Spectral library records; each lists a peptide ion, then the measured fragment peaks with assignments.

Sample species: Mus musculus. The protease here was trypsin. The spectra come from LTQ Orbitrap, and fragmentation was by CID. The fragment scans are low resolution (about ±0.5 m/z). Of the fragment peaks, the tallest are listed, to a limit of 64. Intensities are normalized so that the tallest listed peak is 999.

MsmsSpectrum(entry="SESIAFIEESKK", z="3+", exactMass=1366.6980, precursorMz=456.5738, peak_list={701.5: 20, 641.2: 21, 632.1: 34, 620.4: 14, 617.3: 12, 577.3: 71, 576.5: (999, "y10++"), 567.5: (75, "y10-H2O++"), 532.9: (67, "y9++"), 476.2: (33, "y8++"), 448.0: 39, 447.1: 31, 444.7: 108, 441.0: (21, "y7++"), 439.1: 28, 438.2: 16, 435.2: 38, 430.4: 19, 429.5: 15, 422.2: 12, 421.5: 19, 420.6: 10, 244.2: 16, 217.1: (74, "b2"), 199.0: 13, 189.1: (38, "a2")})
Confidence in the match: very strong

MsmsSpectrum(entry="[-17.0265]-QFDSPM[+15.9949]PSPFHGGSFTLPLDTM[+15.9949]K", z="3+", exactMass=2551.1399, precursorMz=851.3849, peak_list={1130.9: 96, 1129.7: 69, 1081.8: 67, 1071.2: 65, 1051.6: 83, 1046.8: (410, "y19++"), 1037.7: 112, 1027.7: 69, 998.2: (124, "y18++"), 997.5: 128, 934.7: (161, "y8"), 925.7: 79, 924.7: (726, "y17++"), 923.0: 70, 917.5: 73, 916.9: 142, 915.8: 380, 909.2: 84, 908.1: (792, "b17-H2O++"), 901.9: 73, 899.2: 199, 891.9: 79, 889.5: (63, "b8"), 842.6: 74, 841.9: 199, 839.6: 416, 838.3: 111, 837.5: 206, 836.2: 87, 835.4: 106, 834.7: (125, "y7 iso1"), 833.6: (399, "y7"), 832.9: (187, "y15++"), 831.0: 103, 829.8: 155, 824.4: 106, 823.2: 98, 822.2: 118, 820.7: 70, 815.5: 71, 814.5: 65, 813.7: 88, 806.9: 76, 803.7: 105, 802.5: (101, "b7"), 801.2: 248, 791.9: 76, 787.4: 67, 785.5: (79, "b7-NH3"), 780.5: 93, 779.8: 147, 770.5: 65, 756.3: 69, 736.6: (73, "b14++"), 727.4: 201, 722.6: 69, 721.4: (233, "y6 iso1"), 720.4: (999, "y6"), 713.5: 64, 706.5: (132, "b6 iso1"), 705.4: (228, "b6"), 698.1: (362, "y19+++"), 687.2: 151, 664.6: (71, "b12++")})
Confidence in the match: very strong

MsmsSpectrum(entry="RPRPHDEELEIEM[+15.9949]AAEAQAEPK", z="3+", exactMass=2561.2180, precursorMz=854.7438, peak_list={1275.6: 30, 1274.7: 22, 1259.6: (23, "b10"), 1250.7: 20, 1161.2: 153, 1160.3: (382, "b20++"), 1156.5: 18, 1155.3: (66, "y20++"), 1152.2: 46, 1151.3: 48, 1147.2: 18, 1146.4: 38, 1129.2: 85, 1128.3: 185, 1123.5: 18, 1119.8: 24, 1114.3: 28, 1096.6: 20, 1095.8: 29, 1081.9: 17, 1077.1: (21, "y19++"), 1063.8: 21, 1061.4: (48, "y10"), 1060.3: 32, 996.7: 22, 961.7: 18, 960.8: 37, 929.6: 17, 928.7: 40, 896.7: 17, 845.2: 89, 843.8: 39, 843.2: 19, 837.6: 40, 836.6: 66, 835.2: 24, 833.9: 999, 828.4: 87, 827.8: 168, 824.9: (28, "b13++"), 823.7: 21, 822.0: 22, 819.7: 16, 818.8: 31, 811.5: 39, 805.5: 25, 802.6: 22, 801.5: 17, 792.8: 26, 762.1: 20, 752.6: 27, 751.6: (70, "b12++"), 742.6: 17, 711.6: 21, 687.3: 20, 643.5: 24, 630.9: 25, 630.2: (103, "b10++"), 593.3: 21, 566.2: 21, 561.3: 17, 509.5: 20, 445.2: 18, 380.3: 26})
Confidence in the match: very strong